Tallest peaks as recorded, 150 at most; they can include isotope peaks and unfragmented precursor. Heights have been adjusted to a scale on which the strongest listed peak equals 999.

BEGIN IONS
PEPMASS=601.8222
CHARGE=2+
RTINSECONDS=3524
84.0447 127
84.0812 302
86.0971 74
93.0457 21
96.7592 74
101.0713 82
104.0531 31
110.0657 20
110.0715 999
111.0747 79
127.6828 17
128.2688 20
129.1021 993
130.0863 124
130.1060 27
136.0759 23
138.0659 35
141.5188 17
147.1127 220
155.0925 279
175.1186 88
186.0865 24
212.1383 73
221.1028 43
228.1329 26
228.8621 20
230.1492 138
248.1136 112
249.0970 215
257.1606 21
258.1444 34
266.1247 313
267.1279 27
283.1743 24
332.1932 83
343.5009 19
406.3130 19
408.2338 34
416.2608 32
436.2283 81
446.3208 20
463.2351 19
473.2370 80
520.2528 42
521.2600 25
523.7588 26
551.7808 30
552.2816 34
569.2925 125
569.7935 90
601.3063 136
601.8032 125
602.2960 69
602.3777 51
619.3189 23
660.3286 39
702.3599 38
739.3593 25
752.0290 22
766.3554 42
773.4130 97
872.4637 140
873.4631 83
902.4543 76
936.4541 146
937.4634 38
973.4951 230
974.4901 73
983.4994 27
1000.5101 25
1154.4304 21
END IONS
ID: TKAELEDQIR (90%)
PTMs: none | Elemental formula: C50H87N15O19 | Theoretical neutral mass: 1201.6303 Da | Matched intensity: 21% | Backbone bonds with an ion: 6 of 9 | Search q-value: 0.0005 | Protein match: K Homology domain-containing protein (TRIADDRAFT_26766, B3S083) | Measured neutral mass: 1201.630 Da | Order not fixed by the main ion series: T1-K2, E6-D7, Q8-I9
Ion assignments: y1 (175.1186), y3 (416.2608), y5 (660.3286), y6 (773.4130), y7 (902.4543), y8 (973.4951), b2 (230.1492), b2-H2O (212.1383), b3-H2O (283.1743), Imm-E-H2O (84.0447), Imm-K-NH3 (84.0812), Imm-L/I (86.0971), Imm-Q (101.0713), y8 iso1 (974.4901)

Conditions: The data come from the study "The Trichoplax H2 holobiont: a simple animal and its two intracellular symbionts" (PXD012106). Source organism: Trichoplax sp. H2. Sample conditions: material: whole animals. Protease for the digest: trypsin. Spectra were acquired by HCD fragmentation; the instrument was Q Exactive.